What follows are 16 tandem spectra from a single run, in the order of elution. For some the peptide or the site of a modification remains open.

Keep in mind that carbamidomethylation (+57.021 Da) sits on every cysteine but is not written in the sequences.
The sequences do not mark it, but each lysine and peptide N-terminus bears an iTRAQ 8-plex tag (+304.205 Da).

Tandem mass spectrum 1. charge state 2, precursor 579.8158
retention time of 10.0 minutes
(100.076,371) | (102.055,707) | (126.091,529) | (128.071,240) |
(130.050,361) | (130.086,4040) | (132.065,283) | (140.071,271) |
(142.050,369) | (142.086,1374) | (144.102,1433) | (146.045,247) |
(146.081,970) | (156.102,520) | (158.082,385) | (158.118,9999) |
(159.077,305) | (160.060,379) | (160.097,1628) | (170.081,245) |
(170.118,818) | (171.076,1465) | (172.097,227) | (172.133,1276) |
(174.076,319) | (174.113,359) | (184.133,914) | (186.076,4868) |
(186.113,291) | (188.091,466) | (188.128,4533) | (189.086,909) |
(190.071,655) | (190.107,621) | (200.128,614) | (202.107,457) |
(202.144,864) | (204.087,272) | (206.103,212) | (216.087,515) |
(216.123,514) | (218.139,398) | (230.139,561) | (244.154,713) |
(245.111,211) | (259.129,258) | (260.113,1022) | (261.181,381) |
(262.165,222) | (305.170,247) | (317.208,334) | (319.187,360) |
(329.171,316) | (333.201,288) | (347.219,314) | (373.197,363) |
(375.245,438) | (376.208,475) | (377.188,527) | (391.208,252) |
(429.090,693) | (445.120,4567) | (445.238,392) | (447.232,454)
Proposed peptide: not identified

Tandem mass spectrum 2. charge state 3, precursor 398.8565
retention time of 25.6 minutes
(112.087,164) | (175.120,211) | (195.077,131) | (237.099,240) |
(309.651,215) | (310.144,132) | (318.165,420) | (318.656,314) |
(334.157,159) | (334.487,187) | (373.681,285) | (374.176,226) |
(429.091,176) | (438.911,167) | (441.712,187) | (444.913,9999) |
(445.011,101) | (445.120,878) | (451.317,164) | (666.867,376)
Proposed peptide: no peptide assigned

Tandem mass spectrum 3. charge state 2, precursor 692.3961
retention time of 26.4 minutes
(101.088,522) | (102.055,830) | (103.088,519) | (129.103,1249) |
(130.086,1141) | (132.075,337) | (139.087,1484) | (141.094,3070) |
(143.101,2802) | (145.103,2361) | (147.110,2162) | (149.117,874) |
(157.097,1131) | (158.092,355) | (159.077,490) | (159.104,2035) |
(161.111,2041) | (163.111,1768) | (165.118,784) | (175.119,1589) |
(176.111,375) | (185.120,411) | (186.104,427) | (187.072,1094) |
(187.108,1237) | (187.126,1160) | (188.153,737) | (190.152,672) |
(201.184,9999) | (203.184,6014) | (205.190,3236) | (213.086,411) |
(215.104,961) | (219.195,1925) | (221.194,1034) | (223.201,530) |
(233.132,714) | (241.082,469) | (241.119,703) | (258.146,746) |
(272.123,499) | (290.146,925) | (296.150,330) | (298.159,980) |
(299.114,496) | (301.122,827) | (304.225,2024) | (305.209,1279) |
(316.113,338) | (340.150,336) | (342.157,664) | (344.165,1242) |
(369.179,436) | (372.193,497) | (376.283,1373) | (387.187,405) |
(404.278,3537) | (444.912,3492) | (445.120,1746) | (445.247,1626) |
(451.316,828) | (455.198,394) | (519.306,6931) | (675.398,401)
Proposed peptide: VDVGEEK
Certainty: highly likely
Identified fragments: 451.316: y(1), 404.278: b(1), 519.306: b(2), 675.398: b(4), 376.283: a(1), 102.055: imm(E), 305.209: cleaved tag

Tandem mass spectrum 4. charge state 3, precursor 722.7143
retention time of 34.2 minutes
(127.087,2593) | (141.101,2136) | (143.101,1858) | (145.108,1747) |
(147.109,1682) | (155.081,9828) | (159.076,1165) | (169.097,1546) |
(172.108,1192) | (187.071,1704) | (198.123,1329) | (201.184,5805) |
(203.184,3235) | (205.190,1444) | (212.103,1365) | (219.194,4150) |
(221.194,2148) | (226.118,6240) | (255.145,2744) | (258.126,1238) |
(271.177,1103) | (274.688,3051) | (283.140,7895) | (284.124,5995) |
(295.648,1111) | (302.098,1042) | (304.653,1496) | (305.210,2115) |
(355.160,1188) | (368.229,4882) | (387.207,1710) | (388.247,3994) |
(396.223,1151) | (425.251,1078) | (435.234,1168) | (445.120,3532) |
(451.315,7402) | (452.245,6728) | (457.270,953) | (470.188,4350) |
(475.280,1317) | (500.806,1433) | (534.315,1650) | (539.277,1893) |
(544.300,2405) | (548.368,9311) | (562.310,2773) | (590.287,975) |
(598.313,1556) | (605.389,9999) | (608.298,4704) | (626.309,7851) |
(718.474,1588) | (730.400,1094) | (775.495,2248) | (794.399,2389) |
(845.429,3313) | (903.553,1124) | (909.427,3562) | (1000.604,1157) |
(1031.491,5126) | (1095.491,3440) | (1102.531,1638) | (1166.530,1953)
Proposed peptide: M(ox)SSPADADAPGAGLGPK
Certainty: almost certain
Identified fragments: 451.315: y(1), 548.368: y(2), 274.688: y(2)++, 605.389: y(3), 718.474: y(4), 775.495: y(5), 388.247: y(5)++, 903.553: y(7), 1000.604: y(8), 500.806: y(8)++, 452.245: b(1), 539.277: b(2), 626.309: b(3), 794.399: b(5), 909.427: b(6), 1095.491: b(8), 1166.530: b(9), 475.280: b(2)-CH4SO, 562.310: b(3)-CH4SO, 608.298: b(3)-H2O, 730.400: b(5)-CH4SO, 845.429: b(6)-CH4SO, 1031.491: b(8)-CH4SO, 1102.531: b(9)-CH4SO, 598.313: a(3), 226.118: internal-APG, 283.140: internal-PGAG, 284.124: internal-PAD, 302.098: internal-DAD, 355.160: internal-PADA, 396.223: internal-PGAGL, 470.188: internal-PADAD, 305.210: cleaved tag

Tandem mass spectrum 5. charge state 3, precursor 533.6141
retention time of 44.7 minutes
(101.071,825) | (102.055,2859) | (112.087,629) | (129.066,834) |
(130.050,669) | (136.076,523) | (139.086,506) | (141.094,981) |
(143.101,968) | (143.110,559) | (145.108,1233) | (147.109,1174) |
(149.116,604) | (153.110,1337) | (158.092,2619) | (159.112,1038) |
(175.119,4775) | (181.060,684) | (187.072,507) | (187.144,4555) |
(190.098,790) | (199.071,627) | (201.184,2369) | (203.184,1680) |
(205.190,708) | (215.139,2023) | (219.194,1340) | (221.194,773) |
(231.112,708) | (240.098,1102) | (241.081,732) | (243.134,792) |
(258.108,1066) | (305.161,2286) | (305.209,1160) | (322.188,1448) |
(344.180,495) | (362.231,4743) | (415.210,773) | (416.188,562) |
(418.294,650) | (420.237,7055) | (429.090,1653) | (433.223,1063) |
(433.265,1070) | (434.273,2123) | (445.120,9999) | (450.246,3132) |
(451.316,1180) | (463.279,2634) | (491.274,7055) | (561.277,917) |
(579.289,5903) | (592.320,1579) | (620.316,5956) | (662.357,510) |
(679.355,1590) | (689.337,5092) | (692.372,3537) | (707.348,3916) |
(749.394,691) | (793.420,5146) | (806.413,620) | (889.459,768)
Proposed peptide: GEESVTLEQFR
Certainty: almost certain
Identified fragments: 175.119: y(1), 322.188: y(2), 450.246: y(3), 579.289: y(4), 692.372: y(5), 793.420: y(6), 362.231: b(1), 491.274: b(2), 620.316: b(3), 707.348: b(4), 806.413: b(5), 158.092: y(1)-NH3, 305.161: y(2)-NH3, 433.223: y(3)-NH3, 561.277: y(4)-H2O, 689.337: b(4)-H2O, 889.459: b(6)-H2O, 463.279: a(2), 592.320: a(3), 679.355: a(4), 187.144: internal-TL-CO, 215.139: internal-TL, 240.098: internal-EQ-H2O, 243.134: internal-LE, 258.108: internal-EQ, 344.180: internal-TLE, 101.071: imm(Q), 102.055: imm(E), 112.087: imm(R-NH3), 305.209: cleaved tag

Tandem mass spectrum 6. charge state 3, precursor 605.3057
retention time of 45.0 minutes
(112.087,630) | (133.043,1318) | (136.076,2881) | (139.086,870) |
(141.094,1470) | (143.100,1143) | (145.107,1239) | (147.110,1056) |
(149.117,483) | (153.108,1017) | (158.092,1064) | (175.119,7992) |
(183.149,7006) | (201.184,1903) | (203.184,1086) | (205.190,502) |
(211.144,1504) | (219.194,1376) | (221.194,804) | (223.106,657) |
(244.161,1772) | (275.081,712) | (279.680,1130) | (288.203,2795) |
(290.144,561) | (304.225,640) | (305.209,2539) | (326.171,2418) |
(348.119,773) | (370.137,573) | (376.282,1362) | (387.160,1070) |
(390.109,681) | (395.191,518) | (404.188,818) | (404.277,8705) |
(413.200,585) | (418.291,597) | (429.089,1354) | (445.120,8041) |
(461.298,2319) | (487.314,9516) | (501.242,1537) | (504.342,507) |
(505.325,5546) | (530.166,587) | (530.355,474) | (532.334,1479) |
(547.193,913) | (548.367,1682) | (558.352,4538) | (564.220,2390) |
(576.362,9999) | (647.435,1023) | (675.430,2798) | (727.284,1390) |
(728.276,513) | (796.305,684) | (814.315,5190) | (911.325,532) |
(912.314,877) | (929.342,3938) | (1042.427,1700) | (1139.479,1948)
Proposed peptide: VTAVPLDSYCNDR
Certainty: almost certain
Identified fragments: 175.119: y(1), 290.144: y(2), 404.188: y(3), 564.220: y(4), 727.284: y(5), 814.315: y(6), 929.342: y(7), 1042.427: y(8), 1139.479: y(9), 404.277: b(1), 505.325: b(2), 576.362: b(3), 675.430: b(4), 158.092: y(1)-NH3, 387.160: y(3)-NH3, 547.193: y(4)-NH3, 796.305: y(6)-H2O, 911.325: y(7)-H2O, 912.314: y(7)-NH3, 487.314: b(2)-H2O, 558.352: b(3)-H2O, 376.282: a(1), 548.367: a(3), 647.435: a(4), 183.149: internal-PL-CO, 211.144: internal-PL, 275.081: internal-CN, 326.171: internal-PLD, 390.109: internal-CND, 413.200: internal-PLDS, 112.087: imm(R-NH3), 133.043: imm(C(cam)), 136.076: imm(Y), 305.209: cleaved tag, 728.276: y(5) isotope

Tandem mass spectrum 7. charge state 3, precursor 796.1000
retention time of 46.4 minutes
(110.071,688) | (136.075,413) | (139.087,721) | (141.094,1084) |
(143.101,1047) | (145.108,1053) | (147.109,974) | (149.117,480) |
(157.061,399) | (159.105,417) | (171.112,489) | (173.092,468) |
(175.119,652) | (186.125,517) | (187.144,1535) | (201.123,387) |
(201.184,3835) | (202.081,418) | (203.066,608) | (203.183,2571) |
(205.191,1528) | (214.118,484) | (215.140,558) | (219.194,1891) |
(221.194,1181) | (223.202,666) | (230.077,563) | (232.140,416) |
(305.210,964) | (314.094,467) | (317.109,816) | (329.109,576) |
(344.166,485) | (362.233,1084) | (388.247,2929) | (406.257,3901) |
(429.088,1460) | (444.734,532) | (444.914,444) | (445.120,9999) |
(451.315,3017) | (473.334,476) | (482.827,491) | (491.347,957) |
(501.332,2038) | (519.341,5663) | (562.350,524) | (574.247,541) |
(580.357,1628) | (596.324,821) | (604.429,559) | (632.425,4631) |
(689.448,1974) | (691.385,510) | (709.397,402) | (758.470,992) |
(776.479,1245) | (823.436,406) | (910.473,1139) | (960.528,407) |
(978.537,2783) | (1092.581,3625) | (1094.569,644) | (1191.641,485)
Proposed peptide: TILGSSDNVATLSNEEK
Certainty: almost certain
Identified fragments: 451.315: y(1), 580.357: y(2), 709.397: y(3), 823.436: y(4), 910.473: y(5), 406.257: b(1), 519.341: b(2), 632.425: b(3), 689.448: b(4), 776.479: b(5), 978.537: b(7), 1092.581: b(8), 1191.641: b(9), 562.350: y(2)-H2O, 691.385: y(3)-H2O, 501.332: b(2)-H2O, 758.470: b(5)-H2O, 960.528: b(7)-H2O, 491.347: a(2), 604.429: a(3), 171.112: internal-LG, 173.092: internal-AT, 186.125: internal-NV-CO, 187.144: internal-TL-CO, 201.123: internal-LS, 202.081: internal-SN, 203.066: internal-SD, 214.118: internal-NV, 215.140: internal-TL, 230.077: internal-DN, 317.109: internal-SDN, 305.210: cleaved tag

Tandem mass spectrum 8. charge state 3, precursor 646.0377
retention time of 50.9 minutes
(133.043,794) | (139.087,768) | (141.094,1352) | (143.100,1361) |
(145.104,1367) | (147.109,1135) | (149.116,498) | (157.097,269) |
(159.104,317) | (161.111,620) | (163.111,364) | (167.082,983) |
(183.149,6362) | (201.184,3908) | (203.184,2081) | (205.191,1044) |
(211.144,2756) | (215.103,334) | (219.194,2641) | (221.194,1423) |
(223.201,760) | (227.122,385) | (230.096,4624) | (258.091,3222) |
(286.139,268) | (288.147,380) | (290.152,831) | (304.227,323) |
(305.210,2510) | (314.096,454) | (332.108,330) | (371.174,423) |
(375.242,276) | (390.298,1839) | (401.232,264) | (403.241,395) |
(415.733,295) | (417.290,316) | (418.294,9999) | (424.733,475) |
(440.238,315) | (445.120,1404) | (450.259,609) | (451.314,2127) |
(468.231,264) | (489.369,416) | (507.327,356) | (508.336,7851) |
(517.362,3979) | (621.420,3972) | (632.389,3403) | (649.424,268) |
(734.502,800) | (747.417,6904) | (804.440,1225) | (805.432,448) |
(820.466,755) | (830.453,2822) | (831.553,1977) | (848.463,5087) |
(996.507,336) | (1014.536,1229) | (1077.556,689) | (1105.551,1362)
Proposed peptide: IVDDTPCPLLGK
Certainty: almost certain
Identified fragments: 451.314: y(1), 508.336: y(2), 621.420: y(3), 734.502: y(4), 831.553: y(5), 418.294: b(1), 517.362: b(2), 632.389: b(3), 747.417: b(4), 848.463: b(5), 1105.551: b(7), 830.453: b(5)-H2O, 390.298: a(1), 489.369: a(2), 820.466: a(5), 1077.556: a(7), 183.149: internal-PL-CO, 211.144: internal-PL, 215.103: internal-VD, 230.096: internal-PC-CO, 258.091: internal-PC, 314.096: internal-DDT-H2O, 332.108: internal-DDT, 371.174: internal-CPL, 468.231: internal-PCPL, 133.043: imm(C(cam)), 305.210: cleaved tag

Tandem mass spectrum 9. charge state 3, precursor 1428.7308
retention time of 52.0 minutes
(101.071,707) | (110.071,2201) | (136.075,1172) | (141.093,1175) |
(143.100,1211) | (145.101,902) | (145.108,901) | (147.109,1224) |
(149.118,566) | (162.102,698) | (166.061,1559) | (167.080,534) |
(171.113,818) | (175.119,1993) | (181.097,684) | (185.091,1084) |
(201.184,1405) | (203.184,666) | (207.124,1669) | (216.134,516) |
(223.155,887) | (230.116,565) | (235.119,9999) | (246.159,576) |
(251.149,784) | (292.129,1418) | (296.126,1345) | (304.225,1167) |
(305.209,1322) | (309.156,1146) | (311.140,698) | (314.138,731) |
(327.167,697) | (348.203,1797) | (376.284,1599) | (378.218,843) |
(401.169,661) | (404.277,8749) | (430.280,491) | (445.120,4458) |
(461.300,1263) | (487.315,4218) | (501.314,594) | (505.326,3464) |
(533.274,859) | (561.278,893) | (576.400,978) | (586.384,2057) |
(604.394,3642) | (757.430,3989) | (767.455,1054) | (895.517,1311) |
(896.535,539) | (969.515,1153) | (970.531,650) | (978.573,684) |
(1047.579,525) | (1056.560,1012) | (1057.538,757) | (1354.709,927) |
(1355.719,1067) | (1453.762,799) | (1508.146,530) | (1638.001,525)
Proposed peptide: VTVYQM(ox)SLPSESTGIEDPTQPHIVGIQSPDQQAALAR
Certainty: highly likely
Identified fragments: 175.119: y(1), 246.159: y(2), 430.280: y(4), 501.314: y(5), 757.430: y(7), 969.515: y(9), 1056.560: y(10), 1354.709: y(13), 1453.762: y(14), 404.277: b(1), 505.326: b(2), 604.394: b(3), 767.455: b(4), 895.517: b(5), 207.124: y(4)-NH3++, 487.315: b(2)-H2O, 586.384: b(3)-H2O, 376.284: a(1), 576.400: a(3), 167.080: internal-PS-H2O, 171.113: internal-GI, 185.091: internal-PS, 223.155: internal-HI-CO, 230.116: internal-TQ, 235.119: internal-PH, 251.149: internal-HI, 292.129: internal-YQ, 296.126: internal-PSE-H2O, 309.156: internal-PTQ-H2O, 314.138: internal-PSE, 327.167: internal-PTQ, 348.203: internal-PHI, 401.169: internal-PSES, 561.278: internal-PTQPH, 101.071: imm(Q), 110.071: imm(H), 136.075: imm(Y), 305.209: cleaved tag, 896.535: b(5) isotope, 970.531: y(9) isotope, 1355.719: y(13) isotope

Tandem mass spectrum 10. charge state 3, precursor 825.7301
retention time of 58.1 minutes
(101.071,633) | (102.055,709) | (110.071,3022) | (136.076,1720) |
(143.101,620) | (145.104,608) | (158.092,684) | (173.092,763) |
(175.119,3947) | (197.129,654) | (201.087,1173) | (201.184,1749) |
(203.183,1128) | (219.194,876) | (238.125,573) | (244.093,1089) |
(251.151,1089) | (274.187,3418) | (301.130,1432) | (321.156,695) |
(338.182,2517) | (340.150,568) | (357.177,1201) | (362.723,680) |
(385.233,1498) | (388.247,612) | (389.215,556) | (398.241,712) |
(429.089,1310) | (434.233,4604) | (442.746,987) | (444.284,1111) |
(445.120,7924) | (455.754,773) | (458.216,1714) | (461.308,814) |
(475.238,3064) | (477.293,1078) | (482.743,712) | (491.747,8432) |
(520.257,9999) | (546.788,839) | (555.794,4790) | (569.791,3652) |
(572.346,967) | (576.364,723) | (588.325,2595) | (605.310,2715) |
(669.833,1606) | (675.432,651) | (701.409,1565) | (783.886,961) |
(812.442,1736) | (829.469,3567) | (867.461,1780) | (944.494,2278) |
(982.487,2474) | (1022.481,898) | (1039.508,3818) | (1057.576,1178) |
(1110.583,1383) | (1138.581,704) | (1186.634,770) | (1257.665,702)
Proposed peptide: not identified

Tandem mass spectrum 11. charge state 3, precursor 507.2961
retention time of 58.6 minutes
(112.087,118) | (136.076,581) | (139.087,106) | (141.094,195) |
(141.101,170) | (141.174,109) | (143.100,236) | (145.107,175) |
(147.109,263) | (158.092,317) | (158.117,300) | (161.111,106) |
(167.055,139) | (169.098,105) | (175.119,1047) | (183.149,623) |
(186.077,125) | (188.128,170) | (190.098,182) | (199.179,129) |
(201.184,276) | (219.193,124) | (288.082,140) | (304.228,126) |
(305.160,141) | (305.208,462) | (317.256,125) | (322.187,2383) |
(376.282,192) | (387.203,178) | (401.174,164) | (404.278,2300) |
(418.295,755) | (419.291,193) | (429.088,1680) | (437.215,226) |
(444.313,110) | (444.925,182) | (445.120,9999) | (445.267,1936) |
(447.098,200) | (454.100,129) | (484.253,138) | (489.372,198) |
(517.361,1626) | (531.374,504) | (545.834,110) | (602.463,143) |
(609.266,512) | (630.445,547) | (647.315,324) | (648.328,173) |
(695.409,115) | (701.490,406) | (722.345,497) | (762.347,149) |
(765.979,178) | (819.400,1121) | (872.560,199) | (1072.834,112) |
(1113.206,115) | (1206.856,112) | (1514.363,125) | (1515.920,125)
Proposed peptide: VLLAPLGDDFR
Certainty: almost certain
Identified fragments: 175.119: y(1), 322.187: y(2), 437.215: y(3), 609.266: y(5), 722.345: y(6), 819.400: y(7), 404.278: b(1), 517.361: b(2), 630.445: b(3), 701.490: b(4), 158.092: y(1)-NH3, 305.160: y(2)-NH3, 376.282: a(1), 489.372: a(2), 602.463: a(3), 288.082: internal-GDD, 401.174: internal-LGDD, 112.087: imm(R-NH3), 305.208: cleaved tag

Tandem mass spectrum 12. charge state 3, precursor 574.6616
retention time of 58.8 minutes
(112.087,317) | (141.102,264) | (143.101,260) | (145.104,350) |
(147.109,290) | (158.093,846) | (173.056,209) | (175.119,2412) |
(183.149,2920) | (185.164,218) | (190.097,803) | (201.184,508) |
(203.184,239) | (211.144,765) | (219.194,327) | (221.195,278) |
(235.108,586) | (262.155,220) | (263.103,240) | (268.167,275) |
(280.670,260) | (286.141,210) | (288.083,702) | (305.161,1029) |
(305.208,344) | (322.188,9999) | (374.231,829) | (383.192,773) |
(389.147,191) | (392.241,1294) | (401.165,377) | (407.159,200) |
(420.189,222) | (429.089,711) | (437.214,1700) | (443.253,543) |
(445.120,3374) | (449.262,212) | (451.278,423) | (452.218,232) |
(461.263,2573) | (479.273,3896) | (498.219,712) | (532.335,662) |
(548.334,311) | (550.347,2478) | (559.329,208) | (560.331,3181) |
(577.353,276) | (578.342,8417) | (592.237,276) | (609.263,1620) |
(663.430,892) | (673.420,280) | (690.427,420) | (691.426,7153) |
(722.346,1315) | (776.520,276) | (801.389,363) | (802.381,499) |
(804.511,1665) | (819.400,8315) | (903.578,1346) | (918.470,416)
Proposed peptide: SSVLLVPLGDDFR
Certainty: almost certain
Identified fragments: 175.119: y(1), 322.188: y(2), 437.214: y(3), 609.263: y(5), 722.346: y(6), 819.400: y(7), 918.470: y(8), 392.241: b(1), 479.273: b(2), 578.342: b(3), 691.426: b(4), 804.511: b(5), 903.578: b(6), 158.093: y(1)-NH3, 305.161: y(2)-NH3, 420.189: y(3)-NH3, 592.237: y(5)-NH3, 801.389: y(7)-H2O, 802.381: y(7)-NH3, 461.263: b(2)-H2O, 560.331: b(3)-H2O, 673.420: b(4)-H2O, 451.278: a(2), 550.347: a(3), 663.430: a(4), 776.520: a(5), 173.056: internal-GD, 183.149: internal-PL-CO, 211.144: internal-PL, 235.108: internal-DF-CO, 263.103: internal-DF, 268.167: internal-PLG, 286.141: internal-LGD, 288.083: internal-GDD, 383.192: internal-PLGD, 401.165: internal-LGDD, 498.219: internal-PLGDD, 112.087: imm(R-NH3), 305.208: cleaved tag

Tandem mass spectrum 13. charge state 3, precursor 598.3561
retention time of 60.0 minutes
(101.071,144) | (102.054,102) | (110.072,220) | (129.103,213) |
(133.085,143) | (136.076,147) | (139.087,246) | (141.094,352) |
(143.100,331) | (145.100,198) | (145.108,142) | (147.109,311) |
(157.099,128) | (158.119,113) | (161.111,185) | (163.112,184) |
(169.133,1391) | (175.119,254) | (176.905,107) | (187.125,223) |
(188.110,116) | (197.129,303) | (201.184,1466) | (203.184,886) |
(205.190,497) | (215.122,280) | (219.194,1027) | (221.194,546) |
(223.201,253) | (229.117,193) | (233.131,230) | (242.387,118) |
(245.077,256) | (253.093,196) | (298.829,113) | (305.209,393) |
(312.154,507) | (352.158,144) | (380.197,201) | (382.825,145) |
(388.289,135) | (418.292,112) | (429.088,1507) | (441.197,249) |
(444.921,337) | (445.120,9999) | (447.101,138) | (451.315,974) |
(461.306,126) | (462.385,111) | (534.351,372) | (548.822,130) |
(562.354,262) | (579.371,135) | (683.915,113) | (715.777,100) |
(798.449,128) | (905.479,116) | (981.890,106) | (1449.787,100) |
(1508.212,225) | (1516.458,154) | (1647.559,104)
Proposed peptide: no confident match

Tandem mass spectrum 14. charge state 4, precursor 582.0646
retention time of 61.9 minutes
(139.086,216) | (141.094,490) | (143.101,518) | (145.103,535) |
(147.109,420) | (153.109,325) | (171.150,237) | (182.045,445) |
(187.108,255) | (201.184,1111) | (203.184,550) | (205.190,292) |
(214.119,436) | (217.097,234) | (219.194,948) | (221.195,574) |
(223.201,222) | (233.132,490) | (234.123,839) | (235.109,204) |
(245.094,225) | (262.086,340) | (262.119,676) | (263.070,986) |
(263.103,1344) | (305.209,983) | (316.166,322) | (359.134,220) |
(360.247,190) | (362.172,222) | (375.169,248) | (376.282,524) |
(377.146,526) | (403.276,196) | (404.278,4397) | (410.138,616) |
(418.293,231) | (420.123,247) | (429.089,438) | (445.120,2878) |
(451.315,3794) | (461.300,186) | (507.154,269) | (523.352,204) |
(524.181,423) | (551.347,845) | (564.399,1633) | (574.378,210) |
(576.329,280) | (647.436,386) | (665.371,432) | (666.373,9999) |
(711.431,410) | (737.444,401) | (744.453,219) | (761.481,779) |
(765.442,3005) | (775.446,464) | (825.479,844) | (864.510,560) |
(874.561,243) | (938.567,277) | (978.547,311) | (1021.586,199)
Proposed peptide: VFDVVNFDM(ox)INM(ox)LK
Certainty: almost certain
Identified fragments: 451.315: y(1), 564.399: y(2), 711.431: y(3), 825.479: y(4), 938.567: y(5), 404.278: b(1), 551.347: b(2), 666.373: b(3), 765.442: b(4), 864.510: b(5), 978.547: b(6), 647.436: y(3)-CH4SO, 761.481: y(4)-CH4SO, 874.561: y(5)-CH4SO, 1021.586: y(6)-CH4SO, 376.282: a(1), 523.352: a(2), 737.444: a(4), 214.119: internal-VN, 234.123: internal-NF-CO, 235.109: internal-FD-CO, 262.086: internal-NM(ox), 262.119: internal-NF, 263.070: internal-DM(ox), 263.103: internal-FD, 362.172: internal-FDV, 375.169: internal-M(ox)IN, 377.146: internal-NFD, 410.138: internal-FDM(ox), 524.181: internal-NFDM(ox), 305.209: cleaved tag

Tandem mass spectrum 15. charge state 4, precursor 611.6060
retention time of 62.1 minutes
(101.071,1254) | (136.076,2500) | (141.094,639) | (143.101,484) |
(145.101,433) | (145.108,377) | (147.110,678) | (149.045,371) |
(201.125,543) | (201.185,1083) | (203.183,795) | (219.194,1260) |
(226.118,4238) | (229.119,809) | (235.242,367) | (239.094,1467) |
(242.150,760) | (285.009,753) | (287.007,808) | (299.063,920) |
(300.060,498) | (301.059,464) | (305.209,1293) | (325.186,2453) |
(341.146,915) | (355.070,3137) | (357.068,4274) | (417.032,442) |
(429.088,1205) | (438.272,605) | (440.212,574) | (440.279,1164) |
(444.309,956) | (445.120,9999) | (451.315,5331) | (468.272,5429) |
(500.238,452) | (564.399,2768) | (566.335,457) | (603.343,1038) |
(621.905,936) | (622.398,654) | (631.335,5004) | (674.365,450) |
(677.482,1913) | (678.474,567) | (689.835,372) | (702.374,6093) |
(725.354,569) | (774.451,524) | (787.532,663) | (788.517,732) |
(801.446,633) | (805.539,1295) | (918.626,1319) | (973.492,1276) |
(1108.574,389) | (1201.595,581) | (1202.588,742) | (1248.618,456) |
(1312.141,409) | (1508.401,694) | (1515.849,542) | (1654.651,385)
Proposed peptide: YYAVGDIDPQVIQLLK
Certainty: almost certain
Identified fragments: 451.315: y(1), 564.399: y(2), 677.482: y(3), 805.539: y(4), 918.626: y(5), 621.905: y(8)++, 468.272: b(1), 631.335: b(2), 702.374: b(3), 801.446: b(4), 973.492: b(6), 1201.595: b(8), 787.532: y(4)-H2O, 788.517: y(4)-NH3, 440.279: a(1), 603.343: a(2), 201.125: internal-DI-CO, 226.118: internal-PQ, 229.119: internal-DI, 242.150: internal-IQ, 325.186: internal-PQV, 341.146: internal-DPQ, 438.272: internal-PQVI, 440.212: internal-DPQV, 566.335: internal-PQVIQ, 101.071: imm(Q), 136.076: imm(Y), 305.209: cleaved tag, 622.398: y(8)++ isotope, 678.474: y(3) isotope, 1202.588: b(8) isotope

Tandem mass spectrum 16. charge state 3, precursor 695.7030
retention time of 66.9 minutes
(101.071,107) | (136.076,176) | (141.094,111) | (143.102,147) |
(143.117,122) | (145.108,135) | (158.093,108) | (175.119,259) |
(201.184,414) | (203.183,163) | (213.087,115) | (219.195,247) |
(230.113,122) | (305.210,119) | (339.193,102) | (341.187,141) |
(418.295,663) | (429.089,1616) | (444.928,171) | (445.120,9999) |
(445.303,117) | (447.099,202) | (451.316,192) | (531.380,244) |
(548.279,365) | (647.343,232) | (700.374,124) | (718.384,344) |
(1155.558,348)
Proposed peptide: LLSCFDDLVAVGTASGR
Certainty: highly likely
Identified fragments: 175.119: y(1), 548.279: y(6), 647.343: y(7), 718.384: y(8), 418.295: b(1), 531.380: b(2), 1155.558: b(7), 158.093: y(1)-NH3, 700.374: y(8)-H2O, 305.210: cleaved tag

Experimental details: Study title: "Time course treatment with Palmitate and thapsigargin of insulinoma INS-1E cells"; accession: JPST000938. Sample from Rattus rattus. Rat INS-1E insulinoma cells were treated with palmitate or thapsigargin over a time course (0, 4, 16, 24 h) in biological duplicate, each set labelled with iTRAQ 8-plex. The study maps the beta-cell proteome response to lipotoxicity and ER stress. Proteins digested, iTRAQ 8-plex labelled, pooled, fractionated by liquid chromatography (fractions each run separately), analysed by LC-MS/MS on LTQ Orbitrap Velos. Sample details: material: INS-1E insulinoma cells; strain: INS-1E. Protease: trypsin. Fragmentation was carried out by HCD, with LTQ Orbitrap Velos as the instrument.